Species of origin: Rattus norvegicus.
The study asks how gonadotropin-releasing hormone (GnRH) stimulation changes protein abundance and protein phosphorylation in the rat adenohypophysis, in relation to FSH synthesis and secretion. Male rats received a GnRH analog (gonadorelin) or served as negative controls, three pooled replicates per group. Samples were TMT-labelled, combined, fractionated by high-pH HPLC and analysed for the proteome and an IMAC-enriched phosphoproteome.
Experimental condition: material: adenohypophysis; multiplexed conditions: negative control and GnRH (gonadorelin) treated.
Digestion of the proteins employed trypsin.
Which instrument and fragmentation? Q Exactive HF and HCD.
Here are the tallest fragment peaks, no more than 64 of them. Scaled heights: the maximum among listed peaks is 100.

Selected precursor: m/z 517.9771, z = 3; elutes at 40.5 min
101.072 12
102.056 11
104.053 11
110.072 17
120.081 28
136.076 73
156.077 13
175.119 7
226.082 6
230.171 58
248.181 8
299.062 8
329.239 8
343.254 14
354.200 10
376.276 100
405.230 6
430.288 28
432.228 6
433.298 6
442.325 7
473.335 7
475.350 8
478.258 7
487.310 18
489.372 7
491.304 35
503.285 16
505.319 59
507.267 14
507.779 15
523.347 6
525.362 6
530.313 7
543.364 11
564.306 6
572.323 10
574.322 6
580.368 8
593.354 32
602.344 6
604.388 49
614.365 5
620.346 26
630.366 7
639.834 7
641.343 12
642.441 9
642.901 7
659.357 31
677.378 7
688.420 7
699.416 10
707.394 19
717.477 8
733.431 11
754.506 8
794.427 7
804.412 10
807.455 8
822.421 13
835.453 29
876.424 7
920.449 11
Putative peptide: [TMT6plex]-LSYNQLVEK[TMT6plex]
Posterior probability: 99%
Alternatives: none
Modifications: a TMT 6/10/11-plex tag on the N-terminus and a TMT 6/10/11-plex tag on K9 | Molecular formula: C65[13C]8H120N14[15N]2O20 | Theoretical neutral mass: 1550.9074 Da | Precursor error: +1.3 ppm | Matched intensity: 50%
Ion assignments: imm Q 101.072; imm E 102.056; imm Y 136.076; cleaved tag 230.171; b1 343.254; y1 376.276; b2 430.288; y2-H2O 487.310; y2 505.319; b3 593.354; y3 604.388; b4 707.394; y4 717.477; a5 807.455; b5 835.453
Likely interfering peptide: [TMT6plex]-DLNSYLEDK[TMT6plex] (3+, m/z 518.95): y2 491.304; b3 572.323; y3 620.346; b4 659.357; y4 733.431; b5 822.421